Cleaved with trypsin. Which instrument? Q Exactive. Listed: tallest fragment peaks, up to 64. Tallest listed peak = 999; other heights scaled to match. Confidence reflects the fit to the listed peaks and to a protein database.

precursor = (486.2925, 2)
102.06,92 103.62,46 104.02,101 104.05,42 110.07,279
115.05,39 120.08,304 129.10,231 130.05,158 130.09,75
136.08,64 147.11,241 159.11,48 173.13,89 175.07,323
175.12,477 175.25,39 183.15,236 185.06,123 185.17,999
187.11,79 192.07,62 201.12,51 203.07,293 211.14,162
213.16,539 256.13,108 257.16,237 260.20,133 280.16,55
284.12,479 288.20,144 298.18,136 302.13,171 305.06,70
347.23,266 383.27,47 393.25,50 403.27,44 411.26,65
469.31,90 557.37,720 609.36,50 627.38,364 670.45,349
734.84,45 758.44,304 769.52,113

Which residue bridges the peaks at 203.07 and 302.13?
Subtraction gives 99.06, which matches the residue mass of valine (V) (99.07).

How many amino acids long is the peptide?
The peptide is 9 residues long.

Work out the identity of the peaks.
  147.11 y1
  260.20 y2
  347.23 y3
  557.37 y5
  670.45 y6
  769.52 y7
  203.07 b2
  302.13 b3
  129.10 y1-H2O
  130.09 y1-NH3
  185.06 b2-H2O
  284.12 b3-H2O
  175.07 a2
  280.16 internal PIS-H2O
  298.18 internal PIS
  411.26 internal LPIS

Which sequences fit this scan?
DSVLPISLK [99%]

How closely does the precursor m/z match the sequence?
Calculation gives m/z 486.2922, hence an error of +0.6 ppm.

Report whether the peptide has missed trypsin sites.
Missed cleavages: none.

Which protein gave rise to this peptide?
Putative 8-oxo-dGTP diphosphatase YtkD (ytkD, O35013), residues 141 to 149.